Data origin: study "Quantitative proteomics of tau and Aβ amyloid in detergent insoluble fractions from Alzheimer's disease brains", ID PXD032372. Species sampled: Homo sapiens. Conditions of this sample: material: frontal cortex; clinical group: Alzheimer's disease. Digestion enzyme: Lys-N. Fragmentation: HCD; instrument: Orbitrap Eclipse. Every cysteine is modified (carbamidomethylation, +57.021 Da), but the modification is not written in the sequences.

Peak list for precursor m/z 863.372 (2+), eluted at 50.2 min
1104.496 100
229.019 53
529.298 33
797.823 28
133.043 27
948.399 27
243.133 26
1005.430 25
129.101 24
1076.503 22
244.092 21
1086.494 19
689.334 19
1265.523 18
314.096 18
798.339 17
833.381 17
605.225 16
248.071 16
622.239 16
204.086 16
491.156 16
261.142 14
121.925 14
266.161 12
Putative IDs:
  KEGTICSGN(deam)GVCSNEL - 0.98
Molecular formula: C67H112N20O29S2 | Matched intensity: 72% | Cleavages seen: 8 of 15 | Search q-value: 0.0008 | Measured neutral mass: 1724.729 Da
Peaks accounted for:
1104.496 100 <b11+>
229.019 53 <?>
529.298 33 <b5+>
797.823 28 <b15++>
133.043 27 <imm. C(cam)>
948.399 27 <b9+>
243.133 26 <y2-H2O+>
1005.430 25 <b10+>
129.101 24 <?>
1076.503 22 <a11+>
244.092 21 <internal NE>
1086.494 19 <b11-H2O+>
689.334 19 <b6+>
1265.523 18 <?>
314.096 18 <?>
798.339 17 <?>
833.381 17 <b8+>
605.225 16 <y5-NH3+>
248.071 16 <internal CS>
622.239 16 <y5+>
204.086 16 <?>
491.156 16 <internal CSNE>
261.142 14 <y2+>
121.925 14 <?>
266.161 12 <?>